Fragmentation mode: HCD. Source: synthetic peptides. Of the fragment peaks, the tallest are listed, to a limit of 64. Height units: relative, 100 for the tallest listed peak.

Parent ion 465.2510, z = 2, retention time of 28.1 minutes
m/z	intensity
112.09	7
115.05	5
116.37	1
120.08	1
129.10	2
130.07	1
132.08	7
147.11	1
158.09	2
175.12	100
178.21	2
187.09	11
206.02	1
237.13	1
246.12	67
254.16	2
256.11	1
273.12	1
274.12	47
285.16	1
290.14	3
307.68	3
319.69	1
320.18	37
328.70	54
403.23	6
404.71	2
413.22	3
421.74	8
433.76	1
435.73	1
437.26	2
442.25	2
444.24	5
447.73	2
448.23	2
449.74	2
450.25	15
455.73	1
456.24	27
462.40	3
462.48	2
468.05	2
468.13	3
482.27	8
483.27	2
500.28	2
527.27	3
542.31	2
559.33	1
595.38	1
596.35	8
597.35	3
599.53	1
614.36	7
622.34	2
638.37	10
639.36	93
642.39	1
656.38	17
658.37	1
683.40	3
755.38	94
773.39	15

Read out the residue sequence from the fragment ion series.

Neutral precursor mass: 928.487 Da, from m/z 465.2510 at charge 2+.

y series, C-terminal end first, starting from the mass of water plus a proton (19.018):
y1 175.12: +156.10 = R
y2 290.14: +115.02 = D
y3 403.23: +113.09 = L/I
y4 559.33: +156.10 = R
y5 656.38: +97.05 = P
Going from the last y ion to the whole peptide (MH+): 273.11 = possibly C(+57.02) + L/I, or S + W (order not shown)

Beginning at a proton (1.007), read the b ions from the N-terminus:
b2 274.12: +273.11 = possibly C(+57.02) + L/I, or S + W (order not shown)
b4 527.27: +253.15 = possibly P + R (order not shown)
b6 755.38: +228.11 = possibly D + L/I, or E + V, or M + P (order not shown)
The last b ion falls 156.10 short of MH+ minus water, which corresponds to R

Sequence with mass gaps: [gap 273.11]PRLDR. Leu and Ile weigh the same, so both are written L.

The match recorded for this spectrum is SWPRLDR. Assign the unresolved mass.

SW weighs 273.111, for the gap of 273.11.
Total: 928.488 Da calculated, 928.487 Da from the precursor.

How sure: secure, 99%
Annotated peaks:
imm(R-NH3) 112.09
y1-NH3 158.09
y1 175.12
a2 246.12
internal PR 254.16
b2-H2O 256.11
y2-NH3 273.12
b2 274.12
y2 290.14
y5-H2O^2+ 319.69
y5-NH3^2+ 320.18
y5^2+ 328.70
y3 403.23
y6-NH3^2+ 413.22
y6^2+ 421.74
precursor-H2O^2+ 456.24
internal PRLD 482.27
b4 527.27
y4-NH3 542.31
y4 559.33
y5-H2O 638.37
y5-NH3 639.36
y5 656.38
b6 755.38